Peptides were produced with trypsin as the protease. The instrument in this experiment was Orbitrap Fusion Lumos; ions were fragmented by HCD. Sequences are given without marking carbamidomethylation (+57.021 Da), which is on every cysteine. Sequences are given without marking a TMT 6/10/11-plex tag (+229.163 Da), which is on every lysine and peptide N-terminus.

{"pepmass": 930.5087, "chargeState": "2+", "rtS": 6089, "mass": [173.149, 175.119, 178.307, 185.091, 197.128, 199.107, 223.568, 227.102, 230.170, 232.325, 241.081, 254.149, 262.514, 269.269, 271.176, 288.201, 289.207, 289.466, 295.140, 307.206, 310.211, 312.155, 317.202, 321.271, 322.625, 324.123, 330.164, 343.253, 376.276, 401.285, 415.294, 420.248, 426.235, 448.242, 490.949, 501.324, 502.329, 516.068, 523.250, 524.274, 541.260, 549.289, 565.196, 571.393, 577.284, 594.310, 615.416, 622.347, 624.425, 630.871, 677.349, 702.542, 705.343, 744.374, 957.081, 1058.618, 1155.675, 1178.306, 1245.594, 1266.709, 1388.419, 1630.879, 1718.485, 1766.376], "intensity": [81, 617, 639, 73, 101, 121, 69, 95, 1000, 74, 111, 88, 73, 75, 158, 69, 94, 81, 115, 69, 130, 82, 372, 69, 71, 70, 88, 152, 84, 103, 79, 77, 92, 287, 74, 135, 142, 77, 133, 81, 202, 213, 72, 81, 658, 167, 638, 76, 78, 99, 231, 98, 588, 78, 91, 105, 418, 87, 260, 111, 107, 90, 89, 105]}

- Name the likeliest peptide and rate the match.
  SMEQPGGTLDLTLIR
Estimated probability: 0.99
Other contenders: none in contention

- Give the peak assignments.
  175.12 -> y1, 230.17 -> intact tag, 271.18 -> y2-NH3, 288.20 -> y2, 289.21 -> a1, 312.16 -> internal-TLD-H2O, 317.20 -> b1, 330.16 -> internal-TLD, 401.29 -> y3, 420.25 -> a2, 426.24 -> internal-PGGTL, 448.24 -> b2, 502.33 -> y4, 541.26 -> internal-PGGTLD, 549.29 -> a3, 577.28 -> b3, 615.42 -> y5, 677.35 -> a4, 705.34 -> b4, 1058.62 -> y10, 1155.68 -> y11, 1245.59 -> b10, 1266.71 -> y12-NH3

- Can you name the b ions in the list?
  b1, b2, b3, b4 and b10.

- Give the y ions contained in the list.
  y1, y2, y3, y4, y5, y10 and y11.

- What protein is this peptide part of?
  Transcription intermediary factor 1-beta (Trim28, Q62318), residues 730 to 744.

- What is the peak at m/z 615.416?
  Peak m/z 615.416 -> y5: the last 5 residues (LTLIR), charge 1+.